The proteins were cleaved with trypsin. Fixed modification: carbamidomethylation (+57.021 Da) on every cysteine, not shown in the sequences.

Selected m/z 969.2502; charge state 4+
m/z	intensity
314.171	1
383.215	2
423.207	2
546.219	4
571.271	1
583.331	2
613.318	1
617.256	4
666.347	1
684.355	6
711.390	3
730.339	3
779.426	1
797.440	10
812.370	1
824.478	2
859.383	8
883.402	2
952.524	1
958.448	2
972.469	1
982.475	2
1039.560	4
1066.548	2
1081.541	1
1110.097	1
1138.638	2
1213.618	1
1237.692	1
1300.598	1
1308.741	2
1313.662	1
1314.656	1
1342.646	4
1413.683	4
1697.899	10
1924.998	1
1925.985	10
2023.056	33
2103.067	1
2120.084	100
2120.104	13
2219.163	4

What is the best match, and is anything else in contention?
LLEAGEALPDGFEALEVPPPMPYEAVVSQIQSIAHR [99%]

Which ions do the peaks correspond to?
314.171  int. LEA
383.215  y3
423.207  int. PPPM
546.219  int. PDGFE
583.331  y5
613.318  b6
617.256  int. PDGFEA
666.347  b7-H2O
684.355  b7
711.390  y6
779.426  b8-H2O
797.440  b8
824.478  y7
952.524  y8
1039.560  y9
1066.548  b11
1110.097  y20++
1138.638  y10
1213.618  b12
1237.692  y11
1308.741  y12
1314.656  a13
1342.646  b13
1413.683  b14
1697.899  y15
1925.985  y17
2023.056  y18
2103.067  y19-NH3
2120.104  y19
2219.163  y20

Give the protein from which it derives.
Non-repetitive nucleoporin (SMACR_01145, A0A8S8ZP08), residues 1239 to 1274.

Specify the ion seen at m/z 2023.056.
You are looking at y18 at m/z 2023.056, which corresponds to the last 18 residues (PPMPYEAVVSQIQSIAHR), charge 1+.

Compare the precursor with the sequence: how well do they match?
The calculated m/z is 969.2487, so the error is +1.5 ppm.

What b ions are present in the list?
b6, b7, b8, b11, b12, b13 and b14.